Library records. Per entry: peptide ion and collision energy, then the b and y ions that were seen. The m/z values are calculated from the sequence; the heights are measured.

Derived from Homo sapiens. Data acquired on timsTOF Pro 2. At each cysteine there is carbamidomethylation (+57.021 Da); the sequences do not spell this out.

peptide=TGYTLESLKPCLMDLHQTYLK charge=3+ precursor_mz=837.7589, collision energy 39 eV
• 322.140 / 999 = b3
• 395.216 / 782 = y6²⁺
• 423.187 / 539 = b4
• 509.272 / 527 = y8²⁺
• 524.308 / 738 = y4
• 536.271 / 333 = b5
• 574.792 / 544 = y9²⁺
• 665.314 / 305 = b6
• 759.876 / 705 = y12²⁺
• 789.425 / 472 = y6
• 823.923 / 616 = y13²⁺
• 923.981 / 205 = y15²⁺
• 988.503 / 549 = y16²⁺
• 1017.536 / 133 = y8
• 1045.045 / 516 = y17²⁺
• 1095.568 / 566 = y18²⁺
• 1148.577 / 216 = y9
• 1518.744 / 228 = y12

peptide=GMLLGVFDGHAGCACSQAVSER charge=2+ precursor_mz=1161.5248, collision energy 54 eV
• 391.194 / 347 = y3
• 472.259 / 470 = b5
• 490.262 / 206 = y4
• 561.299 / 517 = y5
• 833.423 / 999 = b8
• 1007.457 / 552 = y9
• 1027.503 / 382 = b10
• 1098.540 / 335 = b11

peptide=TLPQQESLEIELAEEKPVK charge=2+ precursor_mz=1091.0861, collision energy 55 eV
• 343.234 / 862 = y3
• 440.250 / 887 = b4
• 471.329 / 571 = y4
• 600.372 / 565 = y5
• 729.414 / 136 = y6
• 784.384 / 397 = b7
• 800.451 / 521 = y7
• 1042.578 / 304 = y9
• 1155.662 / 999 = y10
• 1381.721 / 261 = b12
• 1397.789 / 403 = y12

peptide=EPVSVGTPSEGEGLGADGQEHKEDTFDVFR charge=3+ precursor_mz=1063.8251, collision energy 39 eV
• 326.171 / 495 = b3
• 413.203 / 378 = b4
• 512.271 / 567 = b5
• 569.293 / 393 = b6
• 670.341 / 252 = b7
• 784.399 / 407 = y6
• 804.376 / 383 = y13²⁺
• 899.426 / 378 = y7
• 983.468 / 262 = b10
• 1028.468 / 999 = y8
• 1104.004 / 393 = y20²⁺
• 1260.567 / 936 = y23²⁺
• 1311.091 / 562 = y24²⁺
• 1339.602 / 369 = y25²⁺

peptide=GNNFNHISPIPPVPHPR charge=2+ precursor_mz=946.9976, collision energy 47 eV
• 506.283 / 926 = y4
• 547.226 / 438 = b5
• 684.285 / 539 = b6
• 702.405 / 598 = y6
• 797.369 / 591 = b7
• 799.457 / 839 = y7
• 884.401 / 999 = b8
• 912.541 / 292 = y8
• 1009.594 / 306 = y9
• 1096.626 / 197 = y10
• 1387.712 / 489 = b13

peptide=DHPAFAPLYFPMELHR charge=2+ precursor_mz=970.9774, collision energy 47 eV
• 253.093 / 258 = b2
• 350.146 / 493 = b3
• 421.183 / 388 = b4
• 425.262 / 251 = y3
• 568.251 / 999 = b5
• 639.289 / 360 = b6
• 736.341 / 305 = b7
• 782.398 / 312 = y6
• 849.425 / 455 = b8
• 1012.489 / 169 = b9
• 1092.530 / 235 = y8
• 1302.666 / 414 = y10
• 1373.703 / 175 = y11
• 1591.809 / 274 = y13
• 1688.862 / 267 = y14

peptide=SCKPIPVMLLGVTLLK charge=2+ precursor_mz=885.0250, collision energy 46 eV
• 248.070 / 413 = b2
• 373.281 / 356 = y3
• 376.165 / 539 = b3
• 474.329 / 622 = y4
• 586.302 / 471 = b5
• 630.419 / 539 = y6
• 743.503 / 999 = y7
• 782.423 / 424 = b7
• 913.463 / 419 = b8
• 987.627 / 319 = y9
• 1139.632 / 256 = b10
• 1183.748 / 314 = y11
• 1393.885 / 455 = y13
• 1509.853 / 476 = b14

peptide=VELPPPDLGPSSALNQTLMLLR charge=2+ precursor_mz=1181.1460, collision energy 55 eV
• 229.118 / 999 = b2
• 439.255 / 837 = b4
• 532.328 / 655 = y4
• 536.308 / 649 = b5
• 645.412 / 545 = y5
• 746.459 / 415 = y6

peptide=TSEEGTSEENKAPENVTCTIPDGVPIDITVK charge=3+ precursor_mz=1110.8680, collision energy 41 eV
• 577.327 / 999 = y11²⁺
• 633.869 / 387 = y12²⁺
• 785.477 / 247 = y7
• 851.874 / 279 = b16²⁺
• 902.398 / 516 = b17²⁺
• 941.567 / 333 = y9
• 950.359 / 236 = b9
• 982.413 / 59 = b18²⁺
• 1032.937 / 532 = b19²⁺
• 1089.479 / 580 = b20²⁺
• 1153.646 / 398 = y11
• 1263.534 / 585 = b12
• 1702.740 / 172 = b16

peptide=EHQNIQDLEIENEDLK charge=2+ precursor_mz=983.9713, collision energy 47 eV
• 395.167 / 777 = b3
• 509.210 / 653 = b4
• 618.309 / 999 = y5
• 622.294 / 771 = b5
• 747.352 / 379 = y6
• 750.353 / 300 = b6
• 865.380 / 379 = b7
• 978.464 / 438 = b8
• 989.479 / 771 = y8
• 1463.676 / 261 = b12

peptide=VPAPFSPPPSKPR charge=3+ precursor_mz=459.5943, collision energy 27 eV
• 292.679 / 537 = y5²⁺
• 389.732 / 398 = y7²⁺
• 433.248 / 432 = y8²⁺
• 487.299 / 255 = y4
• 555.309 / 484 = y10²⁺
• 584.352 / 518 = y5
• 599.319 / 409 = b6
• 681.404 / 346 = y6
• 696.372 / 237 = b7
• 778.457 / 999 = y7
• 865.489 / 454 = y8

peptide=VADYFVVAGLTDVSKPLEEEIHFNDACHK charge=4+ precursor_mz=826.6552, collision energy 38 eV
• 286.140 / 536 = b3
• 515.240 / 401 = y4
• 596.271 / 395 = b5
• 630.266 / 265 = y5
• 635.785 / 494 = y10²⁺
• 695.340 / 999 = b6
• 744.309 / 681 = y6
• 794.408 / 182 = b7
• 831.940 / 203 = b16²⁺
• 865.445 / 213 = b8
• 869.896 / 94 = y14²⁺
• 891.378 / 557 = y7
• 933.944 / 827 = y15²⁺
• 977.460 / 931 = y16²⁺
• 1017.525 / 484 = b19²⁺
• 1135.031 / 614 = y19²⁺
• 1141.521 / 338 = y9
• 1191.573 / 562 = y20²⁺
• 1220.084 / 619 = y21²⁺
• 1255.603 / 624 = y22²⁺
• 1305.137 / 448 = y23²⁺

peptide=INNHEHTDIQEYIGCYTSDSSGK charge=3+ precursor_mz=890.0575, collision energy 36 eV
• 378.198 / 340 = y4
• 481.210 / 959 = b8²⁺
• 493.225 / 472 = y5
• 537.752 / 694 = b9²⁺
• 580.257 / 364 = y6
• 587.756 / 561 = y11²⁺
• 601.781 / 802 = b10²⁺
• 666.302 / 940 = b11²⁺
• 681.305 / 728 = y7
• 733.809 / 576 = y13²⁺
• 745.338 / 679 = b6
• 747.834 / 999 = b12²⁺
• 797.838 / 571 = y14²⁺
• 804.376 / 561 = b13²⁺
• 832.887 / 320 = b14²⁺
• 844.368 / 438 = y8
• 846.385 / 566 = b7
• 961.412 / 246 = b8
• 1004.399 / 502 = y9
• 1044.958 / 610 = b17²⁺
• 1061.420 / 551 = y10
• 1074.496 / 433 = b9
• 1174.505 / 364 = y11
• 1202.555 / 615 = b10
• 1331.597 / 350 = b11
• 1466.610 / 340 = y13

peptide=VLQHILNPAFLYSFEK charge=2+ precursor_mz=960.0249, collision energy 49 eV
• 478.277 / 525 = b4
• 510.256 / 519 = y4
• 591.361 / 788 = b5
• 673.319 / 602 = y5
• 704.445 / 455 = b6
• 786.403 / 429 = y6
• 818.488 / 352 = b7
• 933.472 / 384 = y7
• 1101.562 / 999 = y9
• 1133.647 / 474 = b10
• 1215.604 / 563 = y10
• 1328.688 / 448 = y11
• 1441.773 / 423 = y12
• 1578.832 / 359 = y13